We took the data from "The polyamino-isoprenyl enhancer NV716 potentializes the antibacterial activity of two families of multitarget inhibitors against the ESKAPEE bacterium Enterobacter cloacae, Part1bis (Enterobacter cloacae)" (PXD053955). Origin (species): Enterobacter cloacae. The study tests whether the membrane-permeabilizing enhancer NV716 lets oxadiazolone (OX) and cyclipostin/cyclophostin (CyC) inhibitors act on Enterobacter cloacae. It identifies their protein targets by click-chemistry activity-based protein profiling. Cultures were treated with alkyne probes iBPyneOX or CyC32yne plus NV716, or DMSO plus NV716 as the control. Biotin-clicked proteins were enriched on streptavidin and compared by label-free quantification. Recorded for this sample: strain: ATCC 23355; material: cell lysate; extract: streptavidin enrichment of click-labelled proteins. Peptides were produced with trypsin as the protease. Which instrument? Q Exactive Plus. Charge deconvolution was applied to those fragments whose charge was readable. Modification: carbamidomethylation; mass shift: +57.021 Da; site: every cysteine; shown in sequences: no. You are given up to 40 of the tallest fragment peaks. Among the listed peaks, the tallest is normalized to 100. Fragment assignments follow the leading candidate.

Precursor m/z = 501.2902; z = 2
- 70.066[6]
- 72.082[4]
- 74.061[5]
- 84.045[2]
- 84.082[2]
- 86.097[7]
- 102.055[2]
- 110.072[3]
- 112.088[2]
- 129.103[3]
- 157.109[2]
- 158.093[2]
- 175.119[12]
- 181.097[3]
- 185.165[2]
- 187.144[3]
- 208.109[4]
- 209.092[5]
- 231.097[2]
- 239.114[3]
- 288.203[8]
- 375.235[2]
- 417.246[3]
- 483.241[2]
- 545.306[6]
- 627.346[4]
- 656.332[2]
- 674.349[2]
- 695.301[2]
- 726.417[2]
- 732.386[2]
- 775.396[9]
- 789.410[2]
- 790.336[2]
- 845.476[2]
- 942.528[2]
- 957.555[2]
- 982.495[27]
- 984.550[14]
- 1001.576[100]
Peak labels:
ion	m/z
prec	1001.576
y1	175.119
immonium L/I	86.097
immonium T	74.061
immonium V	72.082
b5	627.346
immonium E	102.055
immonium E-H2O	84.045
b6	726.417
y6	732.386
immonium R-NH3	112.088
y1-NH3	158.093
y7	845.476
y3	375.235
y1-H2O	157.109
Best hit: RIVEEVTR
Match confidence: strong
Explained intensity: 55%
Backbone bonds with an ion: 5 of 7
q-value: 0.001
Measured neutral mass: 1000.566 Da